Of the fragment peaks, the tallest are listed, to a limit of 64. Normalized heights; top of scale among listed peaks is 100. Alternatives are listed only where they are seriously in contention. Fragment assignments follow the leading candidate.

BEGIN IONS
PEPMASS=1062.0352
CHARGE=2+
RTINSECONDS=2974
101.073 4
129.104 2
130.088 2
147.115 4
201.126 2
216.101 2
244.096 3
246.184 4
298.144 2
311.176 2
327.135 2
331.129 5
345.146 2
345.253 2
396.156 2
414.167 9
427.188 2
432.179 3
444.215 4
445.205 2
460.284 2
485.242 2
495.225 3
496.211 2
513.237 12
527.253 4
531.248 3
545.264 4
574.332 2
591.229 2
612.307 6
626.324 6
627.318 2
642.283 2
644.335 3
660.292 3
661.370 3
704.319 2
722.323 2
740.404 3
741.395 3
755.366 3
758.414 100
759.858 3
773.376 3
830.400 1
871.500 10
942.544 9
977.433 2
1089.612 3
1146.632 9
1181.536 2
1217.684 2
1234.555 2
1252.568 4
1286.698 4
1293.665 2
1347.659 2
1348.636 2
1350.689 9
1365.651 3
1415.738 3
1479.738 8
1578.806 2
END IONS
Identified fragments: 147.115 -> y1; 246.184 -> y2; 345.253 -> y3; 460.284 -> y4; 574.332 -> y5; 758.414 -> y7; 871.500 -> y8; 942.544 -> y9; 1089.612 -> y10; 1146.632 -> y11; 1293.665 -> y12; 1350.689 -> y13; 1479.738 -> y14; 1578.806 -> y15; 201.126 -> b2; 444.215 -> b4; 545.264 -> b5; 644.335 -> b6; 773.376 -> b7; 830.400 -> b8; 977.433 -> b9; 1181.536 -> b11; 1252.568 -> b12; 1365.651 -> b13; 129.104 -> y1-H2O; 130.088 -> y1-NH3; 740.404 -> y7-H2O; 741.395 -> y7-NH3; 1286.698 -> y13-CH4SO; 1415.738 -> y14-CH4SO; 311.176 -> b3-H2O; 427.188 -> b4-NH3; 527.253 -> b5-H2O; 626.324 -> b6-H2O; 755.366 -> b7-H2O; 1234.555 -> b12-H2O; 1348.636 -> b13-NH3; 216.101 -> internal SQ; 244.096 -> internal QD; 327.135 -> internal QDT-H2O; 331.129 -> internal SQD; 345.146 -> internal QDT; 414.167 -> internal PSND; 432.179 -> internal SQDT; 513.237 -> internal PSNDV; 612.307 -> internal PSNDVV; 101.073 -> imm Q
Call: ISQDTVEGM(ox)GFAIPSNDVVK
Chance of being right: 0.99
Modified residues: oxidation on M9; Elemental formula: C91H147N23O33S; Mass error: +14.4 ppm; Matched intensity: 88%; Cleavages seen: 16 of 19; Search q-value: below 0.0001; Observed mass: 2122.056 Da; Stretches of unproven order: I1-S2, Q3-D4, P14-S15

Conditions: Experimental condition: material: bacterial cells; medium: meat simulation medium; time: exponential growth phase. The digestion used trypsin. The measurements used Q Exactive HF-X as the mass spectrometer and HCD for fragmentation.